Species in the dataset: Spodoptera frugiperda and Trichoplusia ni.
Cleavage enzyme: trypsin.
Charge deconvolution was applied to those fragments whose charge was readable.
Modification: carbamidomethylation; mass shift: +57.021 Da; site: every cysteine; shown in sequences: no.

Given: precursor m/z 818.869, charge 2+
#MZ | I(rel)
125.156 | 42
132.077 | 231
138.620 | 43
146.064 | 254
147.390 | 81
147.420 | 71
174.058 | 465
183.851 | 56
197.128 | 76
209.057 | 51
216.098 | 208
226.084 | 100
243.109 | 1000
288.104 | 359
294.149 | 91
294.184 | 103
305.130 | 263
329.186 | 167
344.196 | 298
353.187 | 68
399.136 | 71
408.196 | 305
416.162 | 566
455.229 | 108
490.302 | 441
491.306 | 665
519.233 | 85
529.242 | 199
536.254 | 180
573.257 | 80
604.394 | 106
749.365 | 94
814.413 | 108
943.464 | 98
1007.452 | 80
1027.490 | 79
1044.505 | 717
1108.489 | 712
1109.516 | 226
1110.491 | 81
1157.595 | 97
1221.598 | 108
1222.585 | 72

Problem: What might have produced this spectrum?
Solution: (ac)-MNQITEENVQNM(ox)K 0.99

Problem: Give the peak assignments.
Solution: 146.06 a1; 174.06 b1; 288.10 b2; 294.15 y2; 344.20 y3-CH4SO; 399.14 b3-NH3; 408.20 y3; 416.16 b3; 519.23 y4-NH3; 529.24 b4; 536.25 y4; 749.37 y6; 814.41 y7-CH4SO; 1007.45 y8; 1044.51 y9-CH4SO; 1108.49 y9; 1221.60 y10